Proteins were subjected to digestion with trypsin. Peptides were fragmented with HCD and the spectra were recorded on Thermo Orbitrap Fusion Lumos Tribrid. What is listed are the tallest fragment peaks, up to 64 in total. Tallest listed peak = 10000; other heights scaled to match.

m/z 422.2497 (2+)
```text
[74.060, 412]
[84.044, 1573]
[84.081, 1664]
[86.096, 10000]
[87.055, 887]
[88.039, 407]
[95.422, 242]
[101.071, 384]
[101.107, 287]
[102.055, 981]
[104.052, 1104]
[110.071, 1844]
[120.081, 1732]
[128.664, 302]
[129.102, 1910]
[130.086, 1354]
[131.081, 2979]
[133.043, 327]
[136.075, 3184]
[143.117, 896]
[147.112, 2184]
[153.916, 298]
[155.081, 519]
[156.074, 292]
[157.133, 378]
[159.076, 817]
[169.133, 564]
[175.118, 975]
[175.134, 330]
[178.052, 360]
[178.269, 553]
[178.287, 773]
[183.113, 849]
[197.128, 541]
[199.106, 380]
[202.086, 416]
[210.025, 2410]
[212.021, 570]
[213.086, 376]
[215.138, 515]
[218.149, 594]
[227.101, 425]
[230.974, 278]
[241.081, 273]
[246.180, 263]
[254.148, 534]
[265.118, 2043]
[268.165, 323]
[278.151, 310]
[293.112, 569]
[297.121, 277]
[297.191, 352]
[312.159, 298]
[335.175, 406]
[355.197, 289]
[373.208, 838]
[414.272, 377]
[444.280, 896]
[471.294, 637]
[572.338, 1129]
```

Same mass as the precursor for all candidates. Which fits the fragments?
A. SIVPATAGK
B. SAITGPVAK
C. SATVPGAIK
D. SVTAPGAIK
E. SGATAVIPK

Choice B, SAITGPVAK. How many b and y ions does each candidate match? 1 for A, 7 for B, 2 for C, 1 for D and 1 for E.

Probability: 99%
Fragment assignments:
y1: 147.11
y2: 218.15
y4: 414.27
y5: 471.29
y6: 572.34
b2: 159.08
b4: 373.21
y1-H2O: 129.10
y1-NH3: 130.09
b3-H2O: 254.15
b4-H2O: 355.20
a2: 131.08
int PVA: 268.17
immonium T: 74.06
immonium K-NH3: 84.08
immonium L/I: 86.10
immonium K: 101.11